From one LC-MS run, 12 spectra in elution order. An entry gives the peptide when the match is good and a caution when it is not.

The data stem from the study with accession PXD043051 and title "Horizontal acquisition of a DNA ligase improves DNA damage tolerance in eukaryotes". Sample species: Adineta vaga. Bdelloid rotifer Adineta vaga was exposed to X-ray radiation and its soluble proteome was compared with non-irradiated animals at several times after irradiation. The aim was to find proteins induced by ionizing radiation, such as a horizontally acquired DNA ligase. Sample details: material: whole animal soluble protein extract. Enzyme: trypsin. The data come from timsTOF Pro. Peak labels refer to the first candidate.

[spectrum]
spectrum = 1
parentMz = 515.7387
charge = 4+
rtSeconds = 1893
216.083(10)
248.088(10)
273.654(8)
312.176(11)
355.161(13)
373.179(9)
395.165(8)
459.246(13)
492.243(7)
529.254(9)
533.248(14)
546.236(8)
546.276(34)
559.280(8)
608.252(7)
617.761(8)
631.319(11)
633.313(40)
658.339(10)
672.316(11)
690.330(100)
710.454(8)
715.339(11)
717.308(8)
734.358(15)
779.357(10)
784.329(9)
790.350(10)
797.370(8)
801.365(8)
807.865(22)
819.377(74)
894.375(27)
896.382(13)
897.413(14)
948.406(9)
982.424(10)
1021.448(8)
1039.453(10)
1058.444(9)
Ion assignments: 312.176 y2 +HR; 459.246 y3 +F; 546.276 y4 +S; 633.313 y5 +S; 690.330 y6 +G; 819.377 y7 +E; 982.424 y8 +Y; 1039.453 y9 +G; 779.357 y13++; 807.865 y14++ +G; 529.254 y4-NH3; 672.316 y6-H2O; 801.365 y7-H2O; 1021.448 y9-H2O
Best candidate: ALC(cam)TGEK(cam)GFGYEGSSFHR
Conf.: likely, 65%

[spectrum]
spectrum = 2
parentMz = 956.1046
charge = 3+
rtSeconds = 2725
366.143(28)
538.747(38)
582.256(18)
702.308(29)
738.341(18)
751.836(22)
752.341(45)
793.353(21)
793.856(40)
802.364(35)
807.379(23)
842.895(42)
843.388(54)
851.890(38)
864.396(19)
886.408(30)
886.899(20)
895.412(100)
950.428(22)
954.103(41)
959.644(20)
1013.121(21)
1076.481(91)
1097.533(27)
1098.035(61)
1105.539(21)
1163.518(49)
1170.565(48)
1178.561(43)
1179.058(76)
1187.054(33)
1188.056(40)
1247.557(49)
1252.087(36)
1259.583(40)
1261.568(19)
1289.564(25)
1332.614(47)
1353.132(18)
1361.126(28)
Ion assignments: 807.379 y8; 864.396 y9 +G; 1076.481 y11 +PD; 538.747 y11++; 1163.518 y12 +S; 582.256 y12++; 752.341 b13++; 1289.564 b24++; 793.856 b14-H2O++; 843.388 b15-H2O++; 886.899 b16-H2O++; 950.428 parent-NH3+++
Best candidate: TNH(ox)YGHNSYVNTVTVSPDGSLC(cam)ASGGR
Conf.: long shot, 15%
Other possibilities: TNHYGH(ox)NSYVNTVTVSPDGSLC(cam)ASGGR [long shot, 15%]

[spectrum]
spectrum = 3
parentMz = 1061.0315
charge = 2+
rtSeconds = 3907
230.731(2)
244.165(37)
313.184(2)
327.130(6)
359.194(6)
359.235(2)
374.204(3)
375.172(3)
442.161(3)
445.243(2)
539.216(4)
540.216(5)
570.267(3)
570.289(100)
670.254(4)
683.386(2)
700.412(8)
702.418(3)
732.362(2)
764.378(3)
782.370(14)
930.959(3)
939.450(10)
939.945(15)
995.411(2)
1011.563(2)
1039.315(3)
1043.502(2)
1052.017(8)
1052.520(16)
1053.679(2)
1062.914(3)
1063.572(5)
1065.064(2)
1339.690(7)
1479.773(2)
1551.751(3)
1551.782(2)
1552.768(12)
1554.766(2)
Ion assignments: 244.165 y2 +PK; 359.194 y3 +N(deam); 570.289 y5 +PN; 782.370 y7 +PD; 930.959 y16++; 374.204 b3 +YPL; 445.243 b4 +A; 700.412 b6 +VR; 1339.690 b11; 1551.751 b13 +PD; 939.450 b16++ +PNN(deam); 683.386 b6-NH3; 1052.017 parent-H2O++; 1052.520 parent-NH3++; 327.130 internal-DPN; 939.945 b16++ isotope
Best candidate: YPLAVRPFYTMPDPNN(deam)PK
Conf.: very likely, 85%
Mods: deamidation on N16
Cleavages seen: 8 of 17
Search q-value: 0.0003

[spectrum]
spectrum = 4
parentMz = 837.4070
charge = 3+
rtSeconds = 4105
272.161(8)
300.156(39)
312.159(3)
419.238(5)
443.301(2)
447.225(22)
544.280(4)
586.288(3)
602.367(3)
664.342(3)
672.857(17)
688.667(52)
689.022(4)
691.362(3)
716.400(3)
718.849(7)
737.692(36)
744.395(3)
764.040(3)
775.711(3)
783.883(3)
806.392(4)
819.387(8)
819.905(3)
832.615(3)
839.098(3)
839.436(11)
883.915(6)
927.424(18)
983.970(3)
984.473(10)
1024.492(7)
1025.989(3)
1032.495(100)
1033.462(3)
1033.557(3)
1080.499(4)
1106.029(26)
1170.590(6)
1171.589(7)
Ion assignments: 691.362 y7; 806.392 y8 +D; 1080.499 y10 +HH; 783.883 y15++; 819.387 y16++ +A; 883.915 y17++ +E; 927.424 y18++ +S; 983.970 y19++ +L; 544.280 b5; 744.395 b7 +LS; 1024.492 y20-H2O++; 716.400 a7
Best candidate: N(-nh3)SIFVLSEAMGVAQHHDAVSGTEK
Conf.: long shot, 35%

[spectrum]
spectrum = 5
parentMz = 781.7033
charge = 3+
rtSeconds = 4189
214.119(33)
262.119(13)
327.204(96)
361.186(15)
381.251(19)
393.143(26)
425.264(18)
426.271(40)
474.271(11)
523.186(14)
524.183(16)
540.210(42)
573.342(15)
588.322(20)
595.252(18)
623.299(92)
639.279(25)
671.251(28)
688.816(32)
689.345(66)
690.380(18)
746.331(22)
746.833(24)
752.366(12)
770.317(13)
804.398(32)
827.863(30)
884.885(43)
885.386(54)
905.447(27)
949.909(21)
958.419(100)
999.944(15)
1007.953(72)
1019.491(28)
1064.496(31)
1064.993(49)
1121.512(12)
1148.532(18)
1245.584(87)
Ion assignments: 425.264 y3 +LHR; 588.322 y4 +Y; 804.398 y6 +DT; 905.447 y7 +T; 746.833 y12++; 885.386 y14++ +NY; 1064.993 y17++ +IVF; 214.119 b2 +VN; 327.204 b3 +I; 426.271 b4 +V; 573.342 b5 +F; 949.909 y15-H2O++; 999.944 y16-NH3++; 361.186 internal-VFN; 393.143 internal-NYD; 474.271 internal-NIVF; 524.183 internal-NYDM; 540.210 internal-FNYD
Best candidate: VNIVFNYDMPEDTDTYLHR as its M+1 isotope
Conf.: near certain, 99%
Mods: none
Cleavages seen: 9 of 18
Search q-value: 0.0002

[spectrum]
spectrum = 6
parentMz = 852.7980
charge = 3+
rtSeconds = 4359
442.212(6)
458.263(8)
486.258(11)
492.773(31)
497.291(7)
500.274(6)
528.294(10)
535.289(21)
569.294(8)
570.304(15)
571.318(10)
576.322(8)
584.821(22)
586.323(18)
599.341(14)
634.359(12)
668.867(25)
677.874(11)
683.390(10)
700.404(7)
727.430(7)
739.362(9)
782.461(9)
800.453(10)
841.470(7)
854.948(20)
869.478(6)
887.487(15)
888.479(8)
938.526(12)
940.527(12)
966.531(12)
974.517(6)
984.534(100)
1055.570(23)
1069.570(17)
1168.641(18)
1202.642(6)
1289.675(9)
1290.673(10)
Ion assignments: 486.258 b5; 599.341 b6 +L; 727.430 b7 +K; 938.526 b9 +PN; 1069.570 b10 +M; 535.289 b10++; 458.263 a5
Best candidate: VETGVLKPNMIVNFAPANLSGEVR as its M+1 isotope
Conf.: long shot, 30%

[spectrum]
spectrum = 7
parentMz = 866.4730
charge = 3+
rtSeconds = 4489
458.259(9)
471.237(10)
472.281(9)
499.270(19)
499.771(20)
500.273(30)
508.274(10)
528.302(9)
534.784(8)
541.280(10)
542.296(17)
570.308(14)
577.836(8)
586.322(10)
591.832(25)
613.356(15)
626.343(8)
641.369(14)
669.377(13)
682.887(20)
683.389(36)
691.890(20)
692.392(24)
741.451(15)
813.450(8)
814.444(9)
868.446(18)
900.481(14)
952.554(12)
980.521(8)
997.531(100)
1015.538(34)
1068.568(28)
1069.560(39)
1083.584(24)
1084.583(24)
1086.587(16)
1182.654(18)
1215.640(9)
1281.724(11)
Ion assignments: 458.259 y4; 586.322 y5 +Q; 500.273 b5; 613.356 b6 +L; 741.451 b7 +K; 952.554 b9 +PN; 1083.584 b10 +M; 542.296 b10++; 1182.654 b11 +V; 591.832 b11++; 1281.724 b12 +V; 641.369 b12++; 997.531 b19-H2O++; 472.281 a5; 471.237 internal-KPNM; 541.280 internal-PNMVV; 1084.583 b10 isotope
Best candidate: VETGILKPNMVVNFAPSTIQT(-h2o)EVK
Conf.: long shot, 20%
Other possibilities: VETGILKPNMVVNFAPSTIQTE(-h2o)VK [long shot, 10%]

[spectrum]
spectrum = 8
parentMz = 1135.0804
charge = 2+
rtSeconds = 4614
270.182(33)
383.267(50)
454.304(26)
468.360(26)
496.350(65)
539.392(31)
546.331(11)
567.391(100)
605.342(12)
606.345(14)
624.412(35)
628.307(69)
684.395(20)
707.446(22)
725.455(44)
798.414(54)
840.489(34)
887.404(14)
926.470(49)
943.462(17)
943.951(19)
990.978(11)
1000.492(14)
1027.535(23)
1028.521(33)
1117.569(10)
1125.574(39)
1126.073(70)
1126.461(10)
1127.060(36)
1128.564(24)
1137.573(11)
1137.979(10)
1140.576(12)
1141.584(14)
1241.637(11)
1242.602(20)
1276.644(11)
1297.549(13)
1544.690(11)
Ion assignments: 1028.521 y10; 1544.690 y15; 887.404 y18++ +AGT; 943.951 y19++ +L; 1000.492 y20++ +L; 270.182 b3 +GLV; 383.267 b4 +L; 496.350 b5 +L; 567.391 b6 +A; 624.412 b7 +G; 725.455 b8 +T; 840.489 b9 +D; 1140.576 b12 +GEN; 1241.637 b13 +T; 628.307 y6-H2O; 798.414 y8-H2O; 707.446 b8-H2O; 468.360 a5; 539.392 a6; 1126.073 parent-H2O++; 1141.584 b12 isotope
Best candidate: GLVLLAGTDGENTTQ(-nh3)GLDGLGER
Conf.: long shot, 30%

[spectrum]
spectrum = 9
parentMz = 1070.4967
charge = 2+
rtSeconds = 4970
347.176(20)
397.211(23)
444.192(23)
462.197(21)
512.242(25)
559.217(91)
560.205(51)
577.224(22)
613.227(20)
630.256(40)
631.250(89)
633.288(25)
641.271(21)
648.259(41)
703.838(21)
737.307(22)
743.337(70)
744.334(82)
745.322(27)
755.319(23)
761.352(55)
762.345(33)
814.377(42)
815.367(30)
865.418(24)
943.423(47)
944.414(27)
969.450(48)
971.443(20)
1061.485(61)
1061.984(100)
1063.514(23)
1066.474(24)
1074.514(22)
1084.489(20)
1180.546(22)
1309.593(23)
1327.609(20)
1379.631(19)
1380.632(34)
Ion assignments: no ion series assigned
Best candidate: none found

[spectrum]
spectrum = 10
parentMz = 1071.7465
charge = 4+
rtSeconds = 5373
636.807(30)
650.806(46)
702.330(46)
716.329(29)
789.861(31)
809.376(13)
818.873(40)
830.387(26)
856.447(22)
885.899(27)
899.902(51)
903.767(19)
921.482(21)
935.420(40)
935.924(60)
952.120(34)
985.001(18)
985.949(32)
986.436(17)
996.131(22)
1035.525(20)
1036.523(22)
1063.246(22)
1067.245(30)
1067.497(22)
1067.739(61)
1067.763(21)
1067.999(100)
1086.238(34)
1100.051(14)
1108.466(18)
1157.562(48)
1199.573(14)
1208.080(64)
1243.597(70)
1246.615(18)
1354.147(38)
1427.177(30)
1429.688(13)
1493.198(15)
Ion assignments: 985.001 y17++; 1035.525 y18++ +T; 1100.051 y19++ +E; 1157.562 y20++ +D; 1208.080 y21++ +T; 1243.597 y22++ +A; 1427.177 y25++ +FGY; 986.436 b10; 716.329 b14++; 789.861 b15++ +F; 899.902 b17++ +GY; 935.420 b18++ +A; 985.949 b19++ +T; 1199.573 y21-NH3++; 809.376 b16-H2O++; 1067.245 parent-H2O++++; 1067.497 parent-NH3++++; 935.924 b18++ isotope; 1067.739 parent-NH3++++ isotope; 1067.999 parent-NH3++++ 2nd isotope
Best candidate: KAD(me)EDIGAGDQGLM(ox)FGYATDETEEC(cam)MPLTVVLSHQLNAK
Conf.: long shot, 10%
Other possibilities: KADED(me)IGAGDQGLM(ox)FGYATDETEEC(cam)MPLTVVLSHQLNAK [long shot, 10%]; KADEDIGAGD(me)QGLM(ox)FGYATDETEEC(cam)MPLTVVLSHQLNAK [long shot, 10%]; KADE(me)DIGAGDQGLM(ox)FGYATDETEEC(cam)MPLTVVLSHQLNAK [long shot, 5%]

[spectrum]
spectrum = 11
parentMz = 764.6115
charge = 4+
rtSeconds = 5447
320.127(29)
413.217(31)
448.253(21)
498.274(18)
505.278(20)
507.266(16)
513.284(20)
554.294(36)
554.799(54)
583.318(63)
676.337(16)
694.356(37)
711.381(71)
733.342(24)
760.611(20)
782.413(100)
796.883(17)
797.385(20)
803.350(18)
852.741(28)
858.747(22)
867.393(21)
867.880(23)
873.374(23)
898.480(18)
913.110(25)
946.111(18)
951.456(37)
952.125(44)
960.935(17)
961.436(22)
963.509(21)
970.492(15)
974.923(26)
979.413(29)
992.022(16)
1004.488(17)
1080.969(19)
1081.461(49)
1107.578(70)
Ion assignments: 413.217 y3 +HEK; 583.318 y5 +AV; 711.381 y6 +Q; 782.413 y7 +A; 448.253 y8++ +I; 1107.578 y10 +PD; 554.294 y10++; 320.127 b3 +GFD; 694.356 y6-NH3
Best candidate: GFDFNTM(ox)NVLVALEQQSPDIAQAVHEK, carrying a calcium ion in place of two protons (+37.947 Da) at an undetermined site
Conf.: toss-up, 40%

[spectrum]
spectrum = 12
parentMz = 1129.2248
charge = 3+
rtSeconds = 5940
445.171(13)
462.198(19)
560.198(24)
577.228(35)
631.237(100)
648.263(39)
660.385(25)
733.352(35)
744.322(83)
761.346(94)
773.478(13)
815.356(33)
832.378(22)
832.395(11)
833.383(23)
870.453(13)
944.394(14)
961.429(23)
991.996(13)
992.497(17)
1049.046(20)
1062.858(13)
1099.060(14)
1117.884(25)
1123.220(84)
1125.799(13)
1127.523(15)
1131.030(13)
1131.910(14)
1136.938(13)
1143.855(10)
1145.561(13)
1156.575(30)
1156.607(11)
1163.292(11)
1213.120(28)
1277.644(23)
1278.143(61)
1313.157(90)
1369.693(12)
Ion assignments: 660.385 y5; 773.478 y6 +I; 870.453 y14++; 991.996 y16++ +NE; 1099.060 y18++ +TL; 1156.575 y19++ +D; 1213.120 y20++ +L; 1277.644 y21++ +E; 1313.157 y22++ +A; 1369.693 y23++ +I; 1062.858 y27+++; 462.198 b4; 577.228 b5 +D; 648.263 b6 +A; 761.346 b7 +I; 832.378 b8 +A; 961.429 b9 +E; 445.171 b4-NH3; 560.198 b5-NH3; 631.237 b6-NH3; 744.322 b7-NH3; 815.356 b8-NH3; 944.394 b9-NH3; 733.352 a7; 1123.220 parent-H2O+++; 992.497 y16++ isotope; 1278.143 y21++ isotope
Best candidate: QAFDDAIAELDTLNEDSYK(cam)DSTLIMQLLR
Conf.: long shot, 30%